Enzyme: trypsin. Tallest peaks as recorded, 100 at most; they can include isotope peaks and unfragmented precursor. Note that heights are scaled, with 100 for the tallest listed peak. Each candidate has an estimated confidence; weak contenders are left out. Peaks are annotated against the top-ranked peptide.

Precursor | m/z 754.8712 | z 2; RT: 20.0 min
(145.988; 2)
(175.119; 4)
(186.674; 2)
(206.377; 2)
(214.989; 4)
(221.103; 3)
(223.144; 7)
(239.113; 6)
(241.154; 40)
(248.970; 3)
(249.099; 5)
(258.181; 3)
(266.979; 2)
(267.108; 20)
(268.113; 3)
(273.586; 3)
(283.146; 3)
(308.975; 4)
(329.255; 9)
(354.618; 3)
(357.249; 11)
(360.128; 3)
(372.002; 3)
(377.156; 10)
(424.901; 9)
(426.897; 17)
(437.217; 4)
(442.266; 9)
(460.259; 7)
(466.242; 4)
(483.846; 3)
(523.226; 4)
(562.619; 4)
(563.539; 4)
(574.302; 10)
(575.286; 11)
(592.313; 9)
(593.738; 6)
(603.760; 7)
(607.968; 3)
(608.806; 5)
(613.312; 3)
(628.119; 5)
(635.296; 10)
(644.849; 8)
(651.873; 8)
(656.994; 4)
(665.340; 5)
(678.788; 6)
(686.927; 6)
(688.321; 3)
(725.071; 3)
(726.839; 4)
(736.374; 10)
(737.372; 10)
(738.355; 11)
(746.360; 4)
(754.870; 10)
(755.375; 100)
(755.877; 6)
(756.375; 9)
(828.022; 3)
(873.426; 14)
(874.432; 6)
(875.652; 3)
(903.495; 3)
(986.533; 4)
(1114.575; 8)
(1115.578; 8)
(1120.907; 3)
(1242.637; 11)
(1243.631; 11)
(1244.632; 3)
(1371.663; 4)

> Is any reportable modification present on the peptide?
No reportable modification.

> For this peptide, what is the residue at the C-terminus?
Residue: arginine (R).

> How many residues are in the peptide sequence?
The peptide has 14 residues.

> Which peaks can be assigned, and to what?
175.12 (y1 +R), 466.24 (y4 +GYA), 665.34 (y6 +AQ), 736.37 (y7 +A), 873.43 (y8 +H), 437.22 (y8²⁺), 986.53 (y9 +I), 1114.58 (y11 +GA), 1242.64 (y12 +Q), 1371.66 (y13 +E), 267.11 (b2 +HE), 523.23 (b5 +QGA), 613.31 (y12-NH3²⁺), 249.10 (b2-H2O), 377.16 (b3-H2O), 239.11 (a2), 746.36 (prec-NH3²⁺), 754.87 (prec²⁺), 268.11 (b2 iso1), 874.43 (y8 iso1), 1115.58 (y11 iso1), 1243.63 (y12 iso1), 1244.63 (y12 iso2)

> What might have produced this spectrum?
HEQGAIHAAQGYAR
Confidence in the match: 99%

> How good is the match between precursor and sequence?
Theoretical m/z 754.8713; mass error -0.1 ppm.

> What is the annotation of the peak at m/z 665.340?
At m/z 665.340: y6, corresponding to the last 6 residues (AQGYAR), charge 1+.

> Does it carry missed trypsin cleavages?
It has none.

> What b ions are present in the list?
b2 and b5.